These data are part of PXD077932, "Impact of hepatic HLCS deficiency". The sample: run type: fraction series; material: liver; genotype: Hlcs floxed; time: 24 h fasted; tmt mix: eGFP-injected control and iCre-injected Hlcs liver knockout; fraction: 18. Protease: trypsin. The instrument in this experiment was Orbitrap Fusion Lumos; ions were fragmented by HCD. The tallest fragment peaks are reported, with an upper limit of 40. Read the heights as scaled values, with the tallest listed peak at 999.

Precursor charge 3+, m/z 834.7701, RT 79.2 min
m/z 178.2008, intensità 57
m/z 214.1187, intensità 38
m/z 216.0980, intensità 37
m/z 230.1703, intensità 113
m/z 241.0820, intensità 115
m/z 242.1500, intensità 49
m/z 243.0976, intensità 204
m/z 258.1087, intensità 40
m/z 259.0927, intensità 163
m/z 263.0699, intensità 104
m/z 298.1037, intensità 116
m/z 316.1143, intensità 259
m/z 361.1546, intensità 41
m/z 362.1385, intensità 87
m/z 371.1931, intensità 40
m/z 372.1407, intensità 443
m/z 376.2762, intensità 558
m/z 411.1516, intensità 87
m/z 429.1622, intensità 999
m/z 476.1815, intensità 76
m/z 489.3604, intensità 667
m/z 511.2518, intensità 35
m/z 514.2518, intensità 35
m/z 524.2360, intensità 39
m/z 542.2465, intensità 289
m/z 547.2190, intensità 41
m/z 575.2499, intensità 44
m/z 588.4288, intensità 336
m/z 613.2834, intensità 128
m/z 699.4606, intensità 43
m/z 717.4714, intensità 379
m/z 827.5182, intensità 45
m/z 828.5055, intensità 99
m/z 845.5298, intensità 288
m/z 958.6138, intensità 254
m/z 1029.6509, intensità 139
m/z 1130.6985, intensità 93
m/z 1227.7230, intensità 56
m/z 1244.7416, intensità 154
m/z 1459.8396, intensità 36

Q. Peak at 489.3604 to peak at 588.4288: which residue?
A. The peaks are 99.0684 apart, matching valine (V) with residue mass 99.0684.

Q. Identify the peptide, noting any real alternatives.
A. (ac)-AEEGIAAGGVM(ox)DVNTALQEVLK(tmt)
Reliability: 0.99
Close rivals: nothing close

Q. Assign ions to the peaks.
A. 376.2762 is y1 | 489.3604 is y2 | 588.4288 is y3 | 717.4714 is y4 | 845.5298 is y5 | 958.6138 is y6 | 1029.6509 is y7 | 1130.6985 is y8 | 1244.7416 is y9 | 243.0976 is b2 | 372.1407 is b3 | 429.1622 is b4 | 542.2465 is b5 | 613.2834 is b6 | 699.4606 is y4-H2O | 827.5182 is y5-H2O | 828.5055 is y5-NH3 | 1227.7230 is y9-NH3 | 411.1516 is b4-H2O | 524.2360 is b5-H2O | 514.2518 is a5 | 214.1187 is internal VN | 216.0980 is internal NT | 241.0820 is internal EE-H2O | 242.1500 is internal LQ | 258.1087 is internal QE | 259.0927 is internal EE | 263.0699 is internal M(ox)D | 298.1037 is internal EEG-H2O | 316.1143 is internal EEG | 361.1546 is internal GGVM(ox) | 362.1385 is internal VM(ox)D | 371.1931 is internal LQE | 476.1815 is internal M(ox)DVN | 230.1703 is tag ion

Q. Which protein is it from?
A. Small ribosomal subunit protein eS12 (Rps12, P63323), residues 2 to 23.